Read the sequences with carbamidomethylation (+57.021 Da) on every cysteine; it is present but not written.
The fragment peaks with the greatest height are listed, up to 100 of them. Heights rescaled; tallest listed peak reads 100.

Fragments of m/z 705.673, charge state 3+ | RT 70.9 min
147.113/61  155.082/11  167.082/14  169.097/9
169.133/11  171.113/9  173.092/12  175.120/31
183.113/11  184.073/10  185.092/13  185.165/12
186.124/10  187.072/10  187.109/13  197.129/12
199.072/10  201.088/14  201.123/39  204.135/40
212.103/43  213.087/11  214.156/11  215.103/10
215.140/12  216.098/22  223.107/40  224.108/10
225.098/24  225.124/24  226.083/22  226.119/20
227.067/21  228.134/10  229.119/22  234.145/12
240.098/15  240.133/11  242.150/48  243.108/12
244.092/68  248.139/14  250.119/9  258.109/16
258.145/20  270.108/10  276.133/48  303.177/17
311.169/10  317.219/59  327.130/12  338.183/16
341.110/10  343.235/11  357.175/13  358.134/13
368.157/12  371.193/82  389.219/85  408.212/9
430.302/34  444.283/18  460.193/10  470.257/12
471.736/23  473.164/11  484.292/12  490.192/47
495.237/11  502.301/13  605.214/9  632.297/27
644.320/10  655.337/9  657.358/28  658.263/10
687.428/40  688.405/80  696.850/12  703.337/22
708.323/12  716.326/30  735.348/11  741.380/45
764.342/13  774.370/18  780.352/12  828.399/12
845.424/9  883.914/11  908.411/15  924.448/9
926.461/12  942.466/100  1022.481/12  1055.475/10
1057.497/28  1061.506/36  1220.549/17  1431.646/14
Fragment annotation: y1 147.113; y2 234.145; y4 408.212; y5 495.237; y6 632.297; y7 703.337; y8 774.370; y9 845.424; y10 942.466; y10(2+) 471.736; y11 1057.497; y12 1220.549; y14 1431.646; y14(2+) 716.326; b2 242.150; b3 371.193; b4 470.257; y10-H2O 924.448; b2-NH3 225.124; a2 214.156; int(PAA) 240.133; int(PAAA) 311.169; int(DPN) 327.130; int(QEV) 357.175; int(DPNY) 490.192
Best candidate: IQEVVDPNYDPAAAHSSSSK [99%]
Mods: none; Monoisotopic mass: 2113.9916 Da; Explained intensity: 31%; Backbone bonds with an ion: 15 of 19; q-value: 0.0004; Protein's organism: Caenorhabditis elegans; Residues whose order the peaks leave open: I1-Q2, V5-D6, P7-N8

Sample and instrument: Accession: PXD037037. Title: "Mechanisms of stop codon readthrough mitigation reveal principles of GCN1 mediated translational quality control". The study's record names Caenorhabditis elegans and Homo sapiens. Digestion: trypsin. Mass spectrometer Q Exactive HF, fragmentation HCD.